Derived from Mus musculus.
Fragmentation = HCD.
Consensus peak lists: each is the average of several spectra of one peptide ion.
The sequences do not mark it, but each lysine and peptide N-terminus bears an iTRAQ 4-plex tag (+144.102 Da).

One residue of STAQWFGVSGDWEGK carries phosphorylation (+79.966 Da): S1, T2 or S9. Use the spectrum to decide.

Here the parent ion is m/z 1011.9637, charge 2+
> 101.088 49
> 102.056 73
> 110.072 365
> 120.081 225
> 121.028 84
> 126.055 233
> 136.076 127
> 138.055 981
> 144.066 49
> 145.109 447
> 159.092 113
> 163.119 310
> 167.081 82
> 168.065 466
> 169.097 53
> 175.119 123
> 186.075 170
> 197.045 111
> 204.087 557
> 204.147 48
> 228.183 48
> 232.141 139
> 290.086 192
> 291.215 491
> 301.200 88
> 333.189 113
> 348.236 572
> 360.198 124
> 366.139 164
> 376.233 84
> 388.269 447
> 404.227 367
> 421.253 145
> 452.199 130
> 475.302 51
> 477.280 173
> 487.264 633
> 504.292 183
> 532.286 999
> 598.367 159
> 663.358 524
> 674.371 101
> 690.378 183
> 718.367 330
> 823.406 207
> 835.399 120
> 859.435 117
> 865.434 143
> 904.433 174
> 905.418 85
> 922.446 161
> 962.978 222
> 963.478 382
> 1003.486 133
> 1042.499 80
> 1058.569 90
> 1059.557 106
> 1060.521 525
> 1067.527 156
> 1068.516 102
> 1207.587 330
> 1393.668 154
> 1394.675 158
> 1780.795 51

Looking at b3 at 404.227, b4 at 532.286 and b5 at 718.367, the match is with S9, not with T2. S9 fits b3 at 404.227, b4 at 532.286 and b5 at 718.367; the alternative, S1, fails to. It sits on S9: STAQWFGVS(ph)GDWEGK.

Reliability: 0.99
Peaks accounted for: 532.29 = b4, 348.24 = y2, 1060.52 = y9-H3PO4, 663.36 = y4, 291.22 = y1, 145.11 = intact tag, 963.48 = prec-H3PO4++ isotope, 404.23 = b3, 1207.59 = y10-H3PO4, 718.37 = b5, 120.08 = imm(F), 962.98 = prec-H3PO4++, 690.38 = a5, 504.29 = a4, 477.28 = y3, 922.45 = b7, 1394.68 = y11-H3PO4 isotope, 1393.67 = y11-H3PO4, 865.43 = b6, 232.14 = b1, 835.40 = y6, 333.19 = b2, 159.09 = imm(W), 905.42 = b7-NH3, 376.23 = a3, 102.06 = imm(E), 204.15 = a1